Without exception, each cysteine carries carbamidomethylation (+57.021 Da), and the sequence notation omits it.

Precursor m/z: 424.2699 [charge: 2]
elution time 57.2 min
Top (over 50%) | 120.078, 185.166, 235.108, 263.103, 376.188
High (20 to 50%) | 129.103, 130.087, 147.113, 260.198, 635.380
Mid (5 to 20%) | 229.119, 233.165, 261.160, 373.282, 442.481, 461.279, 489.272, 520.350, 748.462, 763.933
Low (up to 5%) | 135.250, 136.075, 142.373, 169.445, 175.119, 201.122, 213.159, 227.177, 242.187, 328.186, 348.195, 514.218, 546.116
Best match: VIDFLLK (tentative); VIDFLIK (tentative)
These differ only by I and L, which have the same mass.
Measured neutral mass: 846.525 Da
Labelled peaks for the first candidate:
- 129.103: y1-18
- 130.087: y1-17
- 147.113: y1
- 185.166: a2
- 201.122: int ID-28
- 213.159: b2
- 227.177: int LL
- 229.119: int ID
- 233.165: int FL-28
- 235.108: int DF-28
- 242.187: y2-18
- 260.198: y2
- 261.160: int FL
- 263.103: int DF
- 328.186: b3
- 373.282: y3
- 376.188: int IDF
- 489.272: int IDFL
- 520.350: y4
- 635.380: y5
- 748.462: y6

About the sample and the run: Sample details: material: cell pellet. For digestion, trypsin was used. The mass spectrometer was Q Exactive.